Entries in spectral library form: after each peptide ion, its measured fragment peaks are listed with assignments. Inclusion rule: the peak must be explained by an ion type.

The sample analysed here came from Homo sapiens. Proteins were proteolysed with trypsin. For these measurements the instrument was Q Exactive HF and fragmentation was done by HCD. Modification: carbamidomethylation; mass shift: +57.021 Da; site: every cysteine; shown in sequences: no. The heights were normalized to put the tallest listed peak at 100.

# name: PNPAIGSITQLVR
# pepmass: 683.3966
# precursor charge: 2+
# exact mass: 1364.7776
Mass	Rel. Int.	Annotation
175.119	24	y1
184.108	21	a2
212.103	80	b2
292.129	11	b3-NH3
363.166	16	b4-NH3
380.192	22	b4
577.847	26	y11++
616.377	15	y5
816.495	15	y7
873.514	100	y8
979.520	24	b10
986.601	44	y9
1057.638	15	y10
1154.688	72	y11
//
Certainty: 0.99